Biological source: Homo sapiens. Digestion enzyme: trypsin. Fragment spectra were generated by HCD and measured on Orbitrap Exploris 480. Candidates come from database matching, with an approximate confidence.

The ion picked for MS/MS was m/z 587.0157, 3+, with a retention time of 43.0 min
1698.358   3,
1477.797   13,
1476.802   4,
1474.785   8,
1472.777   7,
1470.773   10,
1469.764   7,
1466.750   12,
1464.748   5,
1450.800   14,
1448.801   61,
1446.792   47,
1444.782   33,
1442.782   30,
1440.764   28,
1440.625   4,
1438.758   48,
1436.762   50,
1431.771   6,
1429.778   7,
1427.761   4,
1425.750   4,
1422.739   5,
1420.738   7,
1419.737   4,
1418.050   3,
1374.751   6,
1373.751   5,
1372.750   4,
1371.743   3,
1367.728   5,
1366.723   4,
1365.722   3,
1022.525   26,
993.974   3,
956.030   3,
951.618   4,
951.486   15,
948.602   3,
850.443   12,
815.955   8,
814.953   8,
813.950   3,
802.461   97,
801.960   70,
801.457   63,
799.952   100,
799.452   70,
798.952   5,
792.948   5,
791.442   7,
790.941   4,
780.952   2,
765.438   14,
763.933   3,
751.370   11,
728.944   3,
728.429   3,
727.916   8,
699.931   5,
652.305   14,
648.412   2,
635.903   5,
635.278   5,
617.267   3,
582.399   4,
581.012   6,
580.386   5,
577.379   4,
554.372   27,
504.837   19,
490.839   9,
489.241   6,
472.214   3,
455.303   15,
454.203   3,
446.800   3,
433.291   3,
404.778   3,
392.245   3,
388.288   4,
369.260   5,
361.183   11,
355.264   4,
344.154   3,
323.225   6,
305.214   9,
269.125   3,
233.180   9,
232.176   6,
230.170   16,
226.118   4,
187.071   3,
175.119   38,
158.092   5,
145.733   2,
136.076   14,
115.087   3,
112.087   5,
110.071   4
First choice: [+304.2071]-K[+304.2071]ATVVYQGER 99%
PTMs: a TMTpro tag on the N-terminus and a TMTpro tag on K1; Formula: C66[13C]14H133N17[15N]4O22; Calculated mass: 1758.0285 Da; Explained intensity: 20%; Bonds covered: 8 of 9; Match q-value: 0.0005; Protein's organism: Homo sapiens; Measured neutral mass: 1758.025 Da
Peak labels:
mz,ion
175.119,y1
361.183,y3
489.241,y4
652.305,y5
751.370,y6
850.443,y7
951.486,y8
1022.525,y9
369.260,b1^2+
404.778,b2^2+
455.303,b3^2+
504.837,b4^2+
554.372,b5^2+
635.903,b6^2+
699.931,b7^2+
158.092,y1-NH3
344.154,y3-NH3
472.214,y4-NH3
635.278,y5-NH3
581.012,p-H2O^3+
112.087,imm(R-NH3)
136.076,imm(Y)
305.214,cleaved tag